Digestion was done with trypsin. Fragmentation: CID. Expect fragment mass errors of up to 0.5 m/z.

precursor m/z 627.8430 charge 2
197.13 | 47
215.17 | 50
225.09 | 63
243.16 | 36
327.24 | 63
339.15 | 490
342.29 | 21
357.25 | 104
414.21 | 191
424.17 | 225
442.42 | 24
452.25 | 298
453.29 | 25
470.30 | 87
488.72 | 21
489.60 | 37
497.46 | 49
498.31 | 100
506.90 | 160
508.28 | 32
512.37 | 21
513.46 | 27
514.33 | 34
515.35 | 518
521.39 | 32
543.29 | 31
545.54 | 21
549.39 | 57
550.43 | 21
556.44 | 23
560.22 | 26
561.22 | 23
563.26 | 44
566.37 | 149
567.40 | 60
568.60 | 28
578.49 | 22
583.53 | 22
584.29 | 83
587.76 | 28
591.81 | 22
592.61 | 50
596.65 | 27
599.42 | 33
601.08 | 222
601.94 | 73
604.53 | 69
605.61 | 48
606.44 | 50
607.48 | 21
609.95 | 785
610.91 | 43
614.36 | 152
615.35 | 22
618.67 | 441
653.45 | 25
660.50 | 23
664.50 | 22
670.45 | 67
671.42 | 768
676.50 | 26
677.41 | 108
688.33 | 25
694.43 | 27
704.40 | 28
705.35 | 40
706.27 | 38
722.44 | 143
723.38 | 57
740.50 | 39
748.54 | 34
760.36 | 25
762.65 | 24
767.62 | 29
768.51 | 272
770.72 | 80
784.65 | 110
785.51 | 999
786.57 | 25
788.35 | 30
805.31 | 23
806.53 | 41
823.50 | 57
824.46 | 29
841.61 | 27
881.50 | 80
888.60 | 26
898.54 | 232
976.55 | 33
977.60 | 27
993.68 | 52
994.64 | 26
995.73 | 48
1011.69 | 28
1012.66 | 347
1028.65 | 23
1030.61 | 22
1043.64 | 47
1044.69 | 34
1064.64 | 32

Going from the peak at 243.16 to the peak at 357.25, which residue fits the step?
Gap 114.09: asparagine (N), residue mass 114.04.

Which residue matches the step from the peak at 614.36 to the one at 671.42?
The peaks are 57.06 apart, matching glycine (G) with residue mass 57.02.

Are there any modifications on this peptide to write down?
Yes. To report: a heavy SILAC label on K12.

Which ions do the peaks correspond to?
327.24  y3 +TAK[Label:13C(6)15N(2)]
414.21  y4 +S
515.35  y5 +T
614.36  y6 +V
671.42  y7 +G
785.51  y8 +N
898.54  y9 +L
1012.66  y10 +N
506.90  y10^2+
243.16  b2 +EL
357.25  b3 +N
470.30  b4 +L
584.29  b5 +N
740.50  b7 +GV
498.31  y5-NH3
653.45  y7-H2O
768.51  y8-NH3
881.50  y9-NH3
225.09  b2-H2O
339.15  b3-H2O
452.25  b4-H2O
566.37  b5-H2O
722.44  b7-H2O
823.50  b8-H2O
215.17  a2
556.44  a5
618.67  precursor-H2O^2+
615.35  y6 iso1
786.57  y8 iso1

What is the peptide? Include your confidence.
ELNLNGVTSTAK[Label:13C(6)15N(2)] (0.99)

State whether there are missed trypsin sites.
No.